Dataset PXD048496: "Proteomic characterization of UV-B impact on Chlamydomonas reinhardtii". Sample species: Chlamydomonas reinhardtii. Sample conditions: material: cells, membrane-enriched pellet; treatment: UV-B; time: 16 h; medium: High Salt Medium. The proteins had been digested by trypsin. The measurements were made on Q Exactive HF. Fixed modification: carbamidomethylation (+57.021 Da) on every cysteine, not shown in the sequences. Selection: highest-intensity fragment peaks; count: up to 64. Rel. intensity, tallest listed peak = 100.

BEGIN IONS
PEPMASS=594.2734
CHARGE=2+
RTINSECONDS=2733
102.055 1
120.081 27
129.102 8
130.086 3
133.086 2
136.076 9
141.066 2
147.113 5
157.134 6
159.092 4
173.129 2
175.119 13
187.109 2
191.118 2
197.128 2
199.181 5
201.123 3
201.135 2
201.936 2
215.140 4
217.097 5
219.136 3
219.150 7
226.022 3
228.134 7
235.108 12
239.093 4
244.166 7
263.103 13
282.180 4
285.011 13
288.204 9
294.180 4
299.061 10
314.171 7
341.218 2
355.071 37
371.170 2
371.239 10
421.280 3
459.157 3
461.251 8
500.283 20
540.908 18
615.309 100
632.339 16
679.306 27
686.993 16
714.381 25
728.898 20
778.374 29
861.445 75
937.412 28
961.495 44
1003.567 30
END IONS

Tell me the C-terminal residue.
R, arginine.

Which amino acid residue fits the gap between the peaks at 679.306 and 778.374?
Gap: 99.068 | Match: valine (V) | Residue mass: 99.068

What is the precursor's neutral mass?
The expression (m/z − 1.00728) × 2 evaluates to 1186.532 Da.

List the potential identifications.
* FDFVDEM[Oxidation]LR (99%)

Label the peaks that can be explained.
| m/z | ion |
|---|---|
| 175.12 | y1 |
| 288.20 | y2 |
| 679.31 | y5 |
| 778.37 | y6 |
| 263.10 | b2 |
| 371.24 | y3-CH4SO |
| 500.28 | y4-CH4SO |
| 615.31 | y5-CH4SO |
| 714.38 | y6-CH4SO |
| 861.45 | y7-CH4SO |
| 235.11 | a2 |
| 102.06 | imm E |
| 120.08 | imm F |

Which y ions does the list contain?
y1, y2, y5 and y6.

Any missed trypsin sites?
Count: 0.